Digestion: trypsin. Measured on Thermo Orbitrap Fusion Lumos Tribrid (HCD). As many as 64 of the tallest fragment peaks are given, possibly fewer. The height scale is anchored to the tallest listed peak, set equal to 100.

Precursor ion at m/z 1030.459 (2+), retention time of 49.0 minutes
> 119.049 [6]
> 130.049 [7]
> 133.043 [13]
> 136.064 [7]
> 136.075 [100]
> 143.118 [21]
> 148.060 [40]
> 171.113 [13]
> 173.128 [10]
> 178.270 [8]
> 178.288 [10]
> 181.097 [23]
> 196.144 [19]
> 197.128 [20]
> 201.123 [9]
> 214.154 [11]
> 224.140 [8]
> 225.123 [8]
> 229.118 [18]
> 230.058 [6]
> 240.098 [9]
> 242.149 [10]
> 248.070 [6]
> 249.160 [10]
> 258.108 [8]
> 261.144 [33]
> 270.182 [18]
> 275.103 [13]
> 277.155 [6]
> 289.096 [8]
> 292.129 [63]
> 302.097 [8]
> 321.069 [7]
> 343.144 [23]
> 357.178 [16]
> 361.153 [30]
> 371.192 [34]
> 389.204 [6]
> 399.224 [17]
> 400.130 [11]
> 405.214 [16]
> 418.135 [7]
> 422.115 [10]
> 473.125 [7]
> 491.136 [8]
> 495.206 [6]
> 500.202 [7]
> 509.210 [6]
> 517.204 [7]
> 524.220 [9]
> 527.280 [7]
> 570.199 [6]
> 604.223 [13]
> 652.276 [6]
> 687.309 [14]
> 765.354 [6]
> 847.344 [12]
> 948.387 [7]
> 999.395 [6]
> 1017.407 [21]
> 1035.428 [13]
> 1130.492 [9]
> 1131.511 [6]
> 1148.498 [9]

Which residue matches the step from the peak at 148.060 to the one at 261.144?
Measured gap 113.084 versus residue mass 113.084: a match to leucine or isoleucine (L/I).

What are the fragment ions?
148.06: y1 +E, 261.14: y2 +L, 389.20: y3 +Q, 171.11: b2 +GI, 270.18: b3 +V, 399.22: b4 +E, 527.28: b5 +Q, 687.31: b6 +C(cam), 847.34: b7 +C(cam), 948.39: b8 +T, 1035.43: b9 +S, 1148.50: b10 +I, 130.05: y1-18, 371.19: y3-18, 1017.41: b9-18, 1130.49: b10-18, 143.12: a2, 173.13: internal-SI-28, 201.12: internal-SI, 214.15: internal-QL-28, 229.12: internal-VE, 230.06: internal-C(cam)S-18, 240.10: internal-EQ-18, 242.15: internal-QL, 248.07: internal-C(cam)S, 249.16: internal-LY-28, 258.11: internal-EQ, 277.16: internal-LY, 289.10: internal-QC(cam), 292.13: internal-YQ, 321.07: internal-C(cam)C(cam), 343.14: internal-SIC(cam)-18, 357.18: internal-VEQ, 361.15: internal-SIC(cam), 405.21: internal-LYQ, 422.12: internal-C(cam)C(cam)T, 517.20: internal-VEQC(cam), 524.22: internal-C(cam)SLY, 133.04: C(cam) immonium, 136.08: Y immonium

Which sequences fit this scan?
GIVEQC(cam)C(cam)TSIC(cam)SLYQLE - 99%